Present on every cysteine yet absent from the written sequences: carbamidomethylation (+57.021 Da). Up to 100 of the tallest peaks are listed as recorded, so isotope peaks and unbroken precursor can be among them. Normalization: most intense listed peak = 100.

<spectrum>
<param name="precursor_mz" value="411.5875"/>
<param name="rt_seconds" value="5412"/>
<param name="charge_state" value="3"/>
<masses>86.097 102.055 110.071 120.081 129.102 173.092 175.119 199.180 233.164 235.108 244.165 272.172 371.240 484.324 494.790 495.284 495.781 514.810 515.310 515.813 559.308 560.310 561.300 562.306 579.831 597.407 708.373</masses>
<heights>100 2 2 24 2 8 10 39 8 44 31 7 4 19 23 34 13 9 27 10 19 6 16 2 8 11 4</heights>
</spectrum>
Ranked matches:
  LIQGSHIIVPR: about even
  LIQGSHLIVPR: about even
Observed mass: 1231.741 Da
Labelled peaks (top candidate): 86.097 L/I immonium | 110.071 H immonium | 175.119 y(1) | 199.180 a(2) | 272.172 y(2) | 371.240 y(3) | 484.324 y(4) | 494.790 y(9)-H2O++ | 495.284 y(9)-NH3++ | 495.781 y(9)-NH3++ 13C | 597.407 y(5)

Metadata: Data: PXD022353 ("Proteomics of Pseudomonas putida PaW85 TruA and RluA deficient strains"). The sample material stems from Pseudomonas putida KT2440. Conditions of this sample: strain: PaW85 (KT2440 isogenic); material: whole cells; genotype: wild type; medium: M9 glucose + casamino acids; time: mid-log phase. Enzyme: trypsin. Instrument for these spectra: LTQ Orbitrap XL.